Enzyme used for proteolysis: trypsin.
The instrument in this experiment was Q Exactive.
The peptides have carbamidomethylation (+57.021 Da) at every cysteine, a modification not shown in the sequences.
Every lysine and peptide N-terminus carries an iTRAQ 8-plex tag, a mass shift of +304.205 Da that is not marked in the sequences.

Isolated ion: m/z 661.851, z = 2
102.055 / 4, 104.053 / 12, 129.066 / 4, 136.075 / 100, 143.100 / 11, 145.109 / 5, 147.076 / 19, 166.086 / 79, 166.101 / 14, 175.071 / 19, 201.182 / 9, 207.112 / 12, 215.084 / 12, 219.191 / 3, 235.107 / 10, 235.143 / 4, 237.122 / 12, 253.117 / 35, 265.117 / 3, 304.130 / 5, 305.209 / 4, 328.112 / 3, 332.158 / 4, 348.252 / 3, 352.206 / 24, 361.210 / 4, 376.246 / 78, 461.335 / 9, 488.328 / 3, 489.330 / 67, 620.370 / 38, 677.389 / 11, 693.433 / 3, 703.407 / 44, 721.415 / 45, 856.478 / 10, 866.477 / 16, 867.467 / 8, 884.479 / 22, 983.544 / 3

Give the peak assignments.
166.086 y1 +F; 253.117 y2 +S; 376.246 b1 +A; 489.330 b2 +I; 620.370 b3 +M; 721.415 b4 +T; 884.479 b5 +Y; 983.544 b6 +V; 235.107 y2-H2O; 703.407 b4-H2O; 348.252 a1; 461.335 a2; 856.478 a5; 147.076 SS-CO internal; 175.071 SS internal; 237.122 TY-CO internal; 265.117 TY internal; 104.053 imm. M; 136.075 imm. Y; 305.209 tag ion

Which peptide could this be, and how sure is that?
{"AIMTYVSSF": "confident"}

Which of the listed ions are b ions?
b1, b2, b3, b4, b5 and b6.

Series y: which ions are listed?
y1 and y2.

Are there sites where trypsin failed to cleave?
Missed cleavages: none.

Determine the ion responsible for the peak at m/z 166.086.
The ion y1 accounts for m/z 166.086: the last residue (F), charge 1+.